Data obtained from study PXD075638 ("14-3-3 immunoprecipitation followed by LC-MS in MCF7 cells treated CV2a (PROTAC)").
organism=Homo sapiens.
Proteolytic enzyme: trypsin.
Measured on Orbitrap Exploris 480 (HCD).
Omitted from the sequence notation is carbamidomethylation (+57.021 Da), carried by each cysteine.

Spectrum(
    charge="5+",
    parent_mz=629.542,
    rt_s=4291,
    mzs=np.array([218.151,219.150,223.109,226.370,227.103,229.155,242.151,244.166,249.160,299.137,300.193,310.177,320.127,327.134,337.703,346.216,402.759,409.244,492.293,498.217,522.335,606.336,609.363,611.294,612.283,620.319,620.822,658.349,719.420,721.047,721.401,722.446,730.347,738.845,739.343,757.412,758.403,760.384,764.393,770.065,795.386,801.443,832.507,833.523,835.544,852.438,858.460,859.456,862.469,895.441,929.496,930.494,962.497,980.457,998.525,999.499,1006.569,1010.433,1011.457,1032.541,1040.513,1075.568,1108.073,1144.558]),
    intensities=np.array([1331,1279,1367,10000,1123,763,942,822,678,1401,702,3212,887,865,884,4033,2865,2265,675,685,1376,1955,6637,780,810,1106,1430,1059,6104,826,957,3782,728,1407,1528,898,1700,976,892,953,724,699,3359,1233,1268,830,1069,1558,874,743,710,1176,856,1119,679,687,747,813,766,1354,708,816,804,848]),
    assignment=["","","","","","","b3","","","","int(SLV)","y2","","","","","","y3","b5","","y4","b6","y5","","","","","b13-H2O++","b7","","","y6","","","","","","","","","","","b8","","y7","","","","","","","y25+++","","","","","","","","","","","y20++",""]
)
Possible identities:
1. AGLLHNILPSQ(+0.98)STDLHHSVGTELLSLVYK (prob. 0.50)
2. AGLLHNILPSQSTDLHHSVGTELLSLVYK with an M+1 precursor (prob. 0.30)
A deamidated peptide is hard to tell from a heavier isotope of the unmodified one.